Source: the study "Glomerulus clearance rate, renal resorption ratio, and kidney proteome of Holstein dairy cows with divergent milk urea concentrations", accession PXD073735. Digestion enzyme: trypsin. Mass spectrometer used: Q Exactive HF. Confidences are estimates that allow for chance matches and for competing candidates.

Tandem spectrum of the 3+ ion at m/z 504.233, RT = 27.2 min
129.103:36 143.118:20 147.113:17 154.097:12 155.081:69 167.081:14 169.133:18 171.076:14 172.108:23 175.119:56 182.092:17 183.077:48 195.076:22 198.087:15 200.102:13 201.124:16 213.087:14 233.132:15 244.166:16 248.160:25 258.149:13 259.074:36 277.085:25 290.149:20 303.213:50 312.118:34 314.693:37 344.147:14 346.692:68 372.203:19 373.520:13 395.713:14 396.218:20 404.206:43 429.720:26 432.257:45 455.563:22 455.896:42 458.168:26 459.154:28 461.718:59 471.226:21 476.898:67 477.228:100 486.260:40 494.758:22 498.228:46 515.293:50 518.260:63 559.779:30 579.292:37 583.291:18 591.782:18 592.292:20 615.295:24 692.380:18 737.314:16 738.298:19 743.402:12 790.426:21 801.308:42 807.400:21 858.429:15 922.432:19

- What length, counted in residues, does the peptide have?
  The peptide has 12 residues.

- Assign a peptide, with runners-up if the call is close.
  * QAEM(ox)LDDLM(ox)EKR, confident

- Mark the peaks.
  y1 +R 175.119, y2 +K 303.213, y3 +E 432.257, y4 +M(ox) 579.292, y4²⁺ 290.149, y5 +L 692.380, y5²⁺ 346.692, y6 +D 807.400, y6²⁺ 404.206, y7 +D 922.432, y7²⁺ 461.718, y8²⁺ +L 518.260, y9²⁺ +M(ox) 591.782, b2 +QA 200.102, y4-CH4SO 515.293, y4-CH4SO²⁺ 258.149, y5-CH4SO²⁺ 314.693, y6-CH4SO 743.402, y6-CH4SO²⁺ 372.203, y7-CH4SO 858.429, y7-CH4SO²⁺ 429.720, y8-CH4SO²⁺ 486.260, y9-CH4SO²⁺ 559.779, b2-H2O 182.092, b2-NH3 183.077, b3-NH3 312.118, b4-H2O 458.168, b4-NH3 459.154, b7-H2O 801.308, a2 172.108, prec-H2O³⁺ 498.228, int. EM(ox)-H2O 259.074, int. EM(ox) 277.085, int. LDD 344.147

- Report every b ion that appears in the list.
  b2.

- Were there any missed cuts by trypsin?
  Missed after K11; count 1.

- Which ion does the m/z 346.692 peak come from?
  You are looking at y5²⁺ at m/z 346.692, which corresponds to the last 5 residues (LMEKR), charge 2+.

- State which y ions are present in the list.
  y1, y2, y3, y4, y5, y6, y7, y8 and y9.